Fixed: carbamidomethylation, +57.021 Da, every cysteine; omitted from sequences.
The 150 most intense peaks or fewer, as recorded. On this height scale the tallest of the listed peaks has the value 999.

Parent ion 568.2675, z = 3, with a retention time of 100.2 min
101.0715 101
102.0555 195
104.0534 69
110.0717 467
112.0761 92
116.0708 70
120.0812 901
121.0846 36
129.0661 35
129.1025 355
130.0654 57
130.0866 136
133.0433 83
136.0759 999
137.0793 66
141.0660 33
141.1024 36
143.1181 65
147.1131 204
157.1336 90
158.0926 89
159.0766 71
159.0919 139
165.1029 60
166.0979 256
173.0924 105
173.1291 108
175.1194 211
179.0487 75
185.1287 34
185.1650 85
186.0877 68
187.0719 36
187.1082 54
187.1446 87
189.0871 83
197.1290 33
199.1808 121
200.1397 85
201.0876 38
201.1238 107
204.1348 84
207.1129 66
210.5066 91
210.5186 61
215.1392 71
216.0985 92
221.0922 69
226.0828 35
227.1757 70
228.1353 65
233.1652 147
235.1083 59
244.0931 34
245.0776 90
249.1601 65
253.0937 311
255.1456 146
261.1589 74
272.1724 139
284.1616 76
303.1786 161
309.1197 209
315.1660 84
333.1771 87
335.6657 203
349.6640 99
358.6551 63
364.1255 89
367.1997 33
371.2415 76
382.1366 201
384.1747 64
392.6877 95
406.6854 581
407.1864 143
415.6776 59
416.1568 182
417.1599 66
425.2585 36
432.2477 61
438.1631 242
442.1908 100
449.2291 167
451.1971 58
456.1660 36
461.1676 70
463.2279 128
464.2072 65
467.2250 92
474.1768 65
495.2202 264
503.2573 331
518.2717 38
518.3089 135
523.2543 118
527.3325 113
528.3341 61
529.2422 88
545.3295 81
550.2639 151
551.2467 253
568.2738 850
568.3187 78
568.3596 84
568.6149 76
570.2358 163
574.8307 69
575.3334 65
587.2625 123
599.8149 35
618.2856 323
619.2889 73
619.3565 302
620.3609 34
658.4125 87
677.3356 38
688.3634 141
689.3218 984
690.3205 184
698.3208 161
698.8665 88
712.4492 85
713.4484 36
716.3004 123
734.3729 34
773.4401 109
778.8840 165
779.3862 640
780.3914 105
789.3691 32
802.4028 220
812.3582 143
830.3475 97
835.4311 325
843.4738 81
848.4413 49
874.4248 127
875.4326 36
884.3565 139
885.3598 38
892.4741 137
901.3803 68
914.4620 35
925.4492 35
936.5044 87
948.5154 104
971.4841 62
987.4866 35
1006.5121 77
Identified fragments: 101.0715 a1, 102.0555 immonium E, 133.0433 immonium C(cam), 158.0926 y1-NH3, 175.1194 y1, 303.1786 y2, 456.1660 b4-H2O, 474.1768 b4, 503.2573 y4, 570.2358 b5-NH3, 587.2625 b5, 618.2856 y5, 619.2889 y5 M+1, 689.3218 y6, 690.3205 y6 M+1, 716.3004 b6, 802.4028 y7, 830.3475 b7, 884.3565 b8-NH3, 885.3598 b8-NH3 M+1, 901.3803 b8, 987.4866 y9
Best candidate: QCANLQ(deam)NAIADAEQR (confidence 70%); alternatively QCANLQN(deam)AIADAEQR (confidence 25%)
Protein match: Keratin, type II cytoskeletal 5 (KRT5, P13647)
Protein positions: 406-420
Taxon: Homo sapiens
Measured neutral mass: 1701.781 Da

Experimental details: In terms of species, the sample is from Homo sapiens. Conditions of this sample: material: stimulated saliva; extract: LysC and trypsin digest; method: nano-LC C18 reversed phase, Q Exactive HF, top12 DDA HCD. Proteins were proteolysed with trypsin. Method used for fragmentation: HCD.